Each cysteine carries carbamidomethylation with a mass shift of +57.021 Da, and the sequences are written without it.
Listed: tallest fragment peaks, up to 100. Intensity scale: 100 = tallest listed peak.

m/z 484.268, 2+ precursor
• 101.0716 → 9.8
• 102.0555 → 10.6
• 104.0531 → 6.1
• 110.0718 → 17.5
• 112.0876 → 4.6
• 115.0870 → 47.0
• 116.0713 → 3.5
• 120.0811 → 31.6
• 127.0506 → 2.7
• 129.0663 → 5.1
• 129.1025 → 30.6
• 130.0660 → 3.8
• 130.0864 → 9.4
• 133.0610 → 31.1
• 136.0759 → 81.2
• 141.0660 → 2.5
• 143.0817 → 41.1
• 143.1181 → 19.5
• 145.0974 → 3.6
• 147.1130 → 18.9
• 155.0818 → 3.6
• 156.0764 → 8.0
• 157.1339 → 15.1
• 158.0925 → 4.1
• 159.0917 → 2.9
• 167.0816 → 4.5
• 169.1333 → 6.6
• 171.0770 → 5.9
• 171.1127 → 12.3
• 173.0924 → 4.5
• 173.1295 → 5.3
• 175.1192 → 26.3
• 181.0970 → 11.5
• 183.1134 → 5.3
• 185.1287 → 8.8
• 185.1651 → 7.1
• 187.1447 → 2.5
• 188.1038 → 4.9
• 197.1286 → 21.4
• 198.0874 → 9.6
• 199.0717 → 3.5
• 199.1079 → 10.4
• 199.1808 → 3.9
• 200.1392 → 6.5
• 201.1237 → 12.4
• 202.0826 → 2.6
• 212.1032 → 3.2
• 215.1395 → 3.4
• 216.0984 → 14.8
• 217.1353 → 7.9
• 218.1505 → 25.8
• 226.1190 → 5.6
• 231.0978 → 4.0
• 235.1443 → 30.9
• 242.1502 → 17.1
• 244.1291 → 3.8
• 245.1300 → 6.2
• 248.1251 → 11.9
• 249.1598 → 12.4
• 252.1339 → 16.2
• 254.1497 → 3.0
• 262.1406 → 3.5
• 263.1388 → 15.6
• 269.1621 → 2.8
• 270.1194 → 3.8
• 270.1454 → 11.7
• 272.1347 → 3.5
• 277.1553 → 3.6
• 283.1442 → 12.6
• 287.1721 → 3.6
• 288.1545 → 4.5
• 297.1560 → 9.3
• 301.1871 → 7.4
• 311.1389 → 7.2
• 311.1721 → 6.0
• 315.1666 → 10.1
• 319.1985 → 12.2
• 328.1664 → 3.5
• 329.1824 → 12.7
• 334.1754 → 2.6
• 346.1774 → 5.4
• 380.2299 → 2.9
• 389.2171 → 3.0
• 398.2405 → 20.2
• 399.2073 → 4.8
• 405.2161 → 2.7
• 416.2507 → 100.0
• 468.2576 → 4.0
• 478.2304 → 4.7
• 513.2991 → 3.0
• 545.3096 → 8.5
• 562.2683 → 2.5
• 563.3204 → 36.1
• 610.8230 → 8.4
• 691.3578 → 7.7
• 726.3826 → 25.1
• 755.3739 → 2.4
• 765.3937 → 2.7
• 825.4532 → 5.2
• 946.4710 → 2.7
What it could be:
* AAVYFPTAK [0.99]
Chemical formula: C47H70N10O12
Matched intensity: 63%
Bond coverage: 7 of 8
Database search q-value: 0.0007
Observed mass: 966.521 Da
Cleavage: one end was not made by the enzyme
Assigned peaks: {"y4": 416.2507, "imm Y": 136.0759, "a2": 115.0870, "b2": 143.0817, "y5": 563.3204, "imm F": 120.0811, "int. VY-CO": 235.1443, "y1-H2O": 129.1025, "y2": 218.1505, "y6": 726.3826, "y4-H2O": 398.2405, "int. AV-CO": 143.1181, "y1": 147.1130, "b3": 242.1502, "int. PTA-H2O": 252.1339, "int. VY": 263.1388, "int. YF-CO": 283.1442, "y2-NH3": 201.1237, "int. AV": 171.1127, "y3": 319.1985, "int. PTA": 270.1454, "int. PT-H2O": 181.0970, "int. PT": 199.1079, "y1-NH3": 130.0864, "y5-H2O": 545.3096, "int. FP-CO": 217.1353, "y3-H2O": 301.1871, "int. YF": 311.1389, "y2-H2O": 200.1392, "int. FP": 245.1300, "int. FPT": 346.1774, "y7": 825.4532, "int. TA": 173.0924, "int. TA-H2O": 155.0818, "int. TA-CO": 145.0974, "int. FPT-H2O": 328.1664, "b4": 405.2161, "int. AVY": 334.1754}

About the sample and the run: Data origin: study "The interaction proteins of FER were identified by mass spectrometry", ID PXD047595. Sample: Arabidopsis thaliana. Sample details: genotype: FER-GFP transgenic; treatment: FER-GFP pull-down. The digestion used trypsin. Instrument = Q Exactive Plus; fragmentation = HCD.